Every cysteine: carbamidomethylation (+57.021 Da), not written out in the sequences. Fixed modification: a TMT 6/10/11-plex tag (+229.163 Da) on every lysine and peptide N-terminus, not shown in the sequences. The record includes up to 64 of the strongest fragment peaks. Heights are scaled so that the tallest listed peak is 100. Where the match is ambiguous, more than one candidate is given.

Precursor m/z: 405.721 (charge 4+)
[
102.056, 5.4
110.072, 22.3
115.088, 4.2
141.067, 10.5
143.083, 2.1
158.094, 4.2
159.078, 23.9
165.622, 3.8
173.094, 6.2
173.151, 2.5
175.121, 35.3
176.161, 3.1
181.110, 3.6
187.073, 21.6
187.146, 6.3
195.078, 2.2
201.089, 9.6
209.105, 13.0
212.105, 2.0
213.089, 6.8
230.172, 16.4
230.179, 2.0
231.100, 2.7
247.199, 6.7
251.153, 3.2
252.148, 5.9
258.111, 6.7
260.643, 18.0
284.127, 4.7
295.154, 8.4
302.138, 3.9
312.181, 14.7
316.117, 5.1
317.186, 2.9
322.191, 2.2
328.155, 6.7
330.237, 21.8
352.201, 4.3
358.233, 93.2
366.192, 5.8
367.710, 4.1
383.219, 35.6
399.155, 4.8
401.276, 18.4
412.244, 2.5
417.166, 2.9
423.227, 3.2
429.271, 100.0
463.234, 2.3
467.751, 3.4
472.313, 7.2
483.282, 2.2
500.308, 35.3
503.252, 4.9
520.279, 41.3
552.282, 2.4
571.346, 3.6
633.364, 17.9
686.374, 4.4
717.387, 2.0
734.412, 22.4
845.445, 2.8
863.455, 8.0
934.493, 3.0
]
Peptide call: QAAADAETLHAHR
Probability: 99%
Theoretical neutral mass: 1618.8379 Da
Share of listed intensity explained: 92%
Protein's organism: Desulfitobacterium hafniense
Neutral mass: 1618.855 Da
Peak assignments: 102.056 = Imm-E, 110.072 = Imm-H, 115.088 = AA-CO internal, 143.083 = AA internal, 158.094 = y1-NH3, 159.078 = AD-CO internal, 173.094 = AE-CO internal, 175.121 = y1, 181.110 = HA-CO internal, 187.073 = AD internal, 201.089 = AE internal, 209.105 = HA internal, 213.089 = ET-H2O internal, 230.172 = intact tag, 231.100 = ET internal, 251.153 = LH internal, 258.111 = AAD internal, 260.643 = y4 2+, 284.127 = AET-H2O internal, 295.154 = y2-NH3, 302.138 = AET internal, 312.181 = y2, 316.117 = DAE internal, 317.186 = y5 2+, 322.191 = LHA internal, 330.237 = a1, 352.201 = TLH internal, 358.233 = b1, 366.192 = y3-NH3, 367.710 = y6 2+, 383.219 = y3, 401.276 = a2, 412.244 = b2-NH3, 417.166 = DAET internal, 423.227 = y7-H2O 2+, 429.271 = b2, 467.751 = y8 2+, 472.313 = a3, 483.282 = b3-NH3, 500.308 = b3, 503.252 = y4-NH3, 520.279 = y4, 571.346 = b4, 633.364 = y5, 686.374 = b5, 717.387 = y6-NH3, 734.412 = y6, 845.445 = y7-H2O, 863.455 = y7, 934.493 = y8

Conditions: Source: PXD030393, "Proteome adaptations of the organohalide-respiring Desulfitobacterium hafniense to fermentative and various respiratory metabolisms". Sample source (organism): Desulfitobacterium hafniense DCB-2. Conditions of this sample: strain: DCB-2; material: cells; extract: OFF-Gel peptide fraction; fraction: 08. The protease used was trypsin. The instrument in this experiment was Orbitrap Fusion Lumos; ions were fragmented by HCD.